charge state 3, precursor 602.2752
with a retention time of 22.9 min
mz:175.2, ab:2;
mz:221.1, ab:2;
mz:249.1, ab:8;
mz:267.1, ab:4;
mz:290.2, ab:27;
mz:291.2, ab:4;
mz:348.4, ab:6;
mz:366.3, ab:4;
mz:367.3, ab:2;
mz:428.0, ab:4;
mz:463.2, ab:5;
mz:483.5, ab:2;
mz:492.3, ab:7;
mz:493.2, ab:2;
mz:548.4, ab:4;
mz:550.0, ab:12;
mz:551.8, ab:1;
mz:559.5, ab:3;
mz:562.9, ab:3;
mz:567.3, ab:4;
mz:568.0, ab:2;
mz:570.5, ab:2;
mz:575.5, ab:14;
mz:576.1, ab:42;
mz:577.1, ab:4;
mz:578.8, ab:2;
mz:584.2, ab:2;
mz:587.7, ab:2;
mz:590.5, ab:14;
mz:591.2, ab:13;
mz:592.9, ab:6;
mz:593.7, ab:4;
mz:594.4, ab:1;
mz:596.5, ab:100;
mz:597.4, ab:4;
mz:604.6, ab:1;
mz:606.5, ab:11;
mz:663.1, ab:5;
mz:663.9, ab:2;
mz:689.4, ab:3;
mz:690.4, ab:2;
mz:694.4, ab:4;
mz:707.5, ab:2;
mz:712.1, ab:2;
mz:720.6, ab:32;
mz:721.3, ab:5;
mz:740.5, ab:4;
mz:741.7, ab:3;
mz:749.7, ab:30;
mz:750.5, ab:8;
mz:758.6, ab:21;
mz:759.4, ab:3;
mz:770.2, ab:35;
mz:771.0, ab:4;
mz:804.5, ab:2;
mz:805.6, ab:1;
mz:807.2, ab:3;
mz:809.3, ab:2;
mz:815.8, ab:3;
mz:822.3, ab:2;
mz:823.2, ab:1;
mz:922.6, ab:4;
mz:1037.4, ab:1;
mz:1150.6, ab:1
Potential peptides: {"EHVDILDENHPTDDR": 0.99}
Molecular formula: C74H113N23O30 | Calculated mass: 1803.8024 Da | Cleavages seen: 9 of 14 | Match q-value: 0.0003 | Protein match: 2-oxoacid ferredoxin oxidoreductase (B2M23_11695, A0AAC9QUZ7) | Position in protein: 209-223 | Protein's organism: Eubacterium limosum | Residues the ladder does not order: E1-H2, E8-N9, H10-D13
Annotation: 249.1 (b2-H2O), 267.1 (b2), 290.2 (y2), 366.3 (b3), 367.3 (b3 isotope), 463.2 (b4-H2O), 492.3 (y8^2+), 550.0 (y9^2+), 576.1 (b5-H2O), 577.1 (b5-H2O isotope), 596.5 (precursor-H2O^3+), 606.5 (y10^2+), 663.1 (y11^2+), 689.4 (b6-H2O), 690.4 (b6-H2O isotope), 720.6 (y12^2+), 740.5 (y6), 749.7 (b13-H2O^2+), 758.6 (b13^2+), 770.2 (y13^2+), 804.5 (b7-H2O), 805.6 (b7-H2O isotope), 815.8 (b14^2+), 822.3 (b7)

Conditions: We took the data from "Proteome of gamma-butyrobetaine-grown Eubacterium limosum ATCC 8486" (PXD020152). The sample was sourced from Eubacterium limosum. Conditions of this sample: strain: ATCC 8486; genome: CP019962.1; material: cells; treatment: gamma-butyrobetaine as growth substrate; dose: 50 mM; medium: defined anaerobic low salt medium. Protease: trypsin. These spectra were measured on Orbitrap Fusion. Low-resolution MS/MS; allow 0.5 m/z on fragment masses.